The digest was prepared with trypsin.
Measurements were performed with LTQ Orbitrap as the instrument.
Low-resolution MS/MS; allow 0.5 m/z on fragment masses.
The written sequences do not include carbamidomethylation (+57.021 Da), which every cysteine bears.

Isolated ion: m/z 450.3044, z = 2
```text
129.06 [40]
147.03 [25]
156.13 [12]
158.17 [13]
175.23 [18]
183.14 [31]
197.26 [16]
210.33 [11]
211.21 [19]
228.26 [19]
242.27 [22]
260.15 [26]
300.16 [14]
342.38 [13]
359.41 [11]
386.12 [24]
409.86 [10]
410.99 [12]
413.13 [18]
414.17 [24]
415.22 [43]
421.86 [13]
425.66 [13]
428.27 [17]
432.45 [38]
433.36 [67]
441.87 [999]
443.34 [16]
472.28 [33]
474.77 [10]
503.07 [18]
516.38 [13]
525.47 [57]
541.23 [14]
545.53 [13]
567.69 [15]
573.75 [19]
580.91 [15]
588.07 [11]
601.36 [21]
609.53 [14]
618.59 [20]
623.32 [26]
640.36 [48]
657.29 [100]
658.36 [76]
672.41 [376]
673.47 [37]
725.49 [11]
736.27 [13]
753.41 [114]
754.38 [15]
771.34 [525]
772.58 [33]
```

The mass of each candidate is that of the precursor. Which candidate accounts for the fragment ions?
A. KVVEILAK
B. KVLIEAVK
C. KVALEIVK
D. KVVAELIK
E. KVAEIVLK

Select E (KVAEIVLK). Totals of matched b and y ions: 7 for A, 6 for B, 9 for C, 9 for D and 13 for E.

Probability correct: 99%
Assignments:
y1-H2O	129.06
y1	147.03
y2-H2O	242.27
y2	260.15
y7²⁺	386.12
y4	472.28
y5	601.36
b6-NH3	623.32
b6	640.36
y6	672.41
y6 isotope	673.47
b7	753.41
y7	771.34